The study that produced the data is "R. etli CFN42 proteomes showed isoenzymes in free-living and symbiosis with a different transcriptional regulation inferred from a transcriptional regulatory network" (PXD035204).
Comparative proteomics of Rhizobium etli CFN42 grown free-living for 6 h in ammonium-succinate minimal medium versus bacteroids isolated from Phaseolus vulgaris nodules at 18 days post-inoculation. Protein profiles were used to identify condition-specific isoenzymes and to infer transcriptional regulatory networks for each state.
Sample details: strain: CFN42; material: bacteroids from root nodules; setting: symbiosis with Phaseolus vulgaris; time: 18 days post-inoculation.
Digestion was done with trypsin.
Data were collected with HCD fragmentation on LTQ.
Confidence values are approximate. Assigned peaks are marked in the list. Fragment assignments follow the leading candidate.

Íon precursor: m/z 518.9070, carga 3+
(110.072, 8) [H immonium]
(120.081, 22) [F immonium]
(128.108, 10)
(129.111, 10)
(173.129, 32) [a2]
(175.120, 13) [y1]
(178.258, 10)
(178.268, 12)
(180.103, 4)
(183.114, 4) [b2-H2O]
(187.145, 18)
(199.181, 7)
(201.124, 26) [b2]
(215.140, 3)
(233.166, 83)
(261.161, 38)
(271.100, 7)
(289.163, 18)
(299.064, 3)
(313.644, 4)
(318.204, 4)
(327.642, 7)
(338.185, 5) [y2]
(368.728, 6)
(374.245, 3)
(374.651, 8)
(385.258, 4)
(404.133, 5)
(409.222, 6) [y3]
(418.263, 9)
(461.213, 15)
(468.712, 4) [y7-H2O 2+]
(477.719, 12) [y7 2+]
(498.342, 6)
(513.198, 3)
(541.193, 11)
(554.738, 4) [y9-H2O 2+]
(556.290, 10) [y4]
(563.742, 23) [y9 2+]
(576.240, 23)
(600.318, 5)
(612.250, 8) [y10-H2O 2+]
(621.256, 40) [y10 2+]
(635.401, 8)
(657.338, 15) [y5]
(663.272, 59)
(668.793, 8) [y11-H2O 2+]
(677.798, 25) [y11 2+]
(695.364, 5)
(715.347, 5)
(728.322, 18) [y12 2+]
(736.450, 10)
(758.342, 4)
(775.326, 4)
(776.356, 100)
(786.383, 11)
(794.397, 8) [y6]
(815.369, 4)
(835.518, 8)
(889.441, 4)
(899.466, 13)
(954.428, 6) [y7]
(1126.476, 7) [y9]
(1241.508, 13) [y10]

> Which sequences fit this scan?
- VTIDGDC[Carbamidomethyl]HTFAYR (prob. 0.99)

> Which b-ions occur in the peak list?
b2.

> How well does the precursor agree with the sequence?
Computed m/z 518.9050, giving +3.8 ppm error.

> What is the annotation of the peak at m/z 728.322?
m/z 728.322 = y12 2+; the last 12 residues (TIDGDCHTFAYR), charge 2+.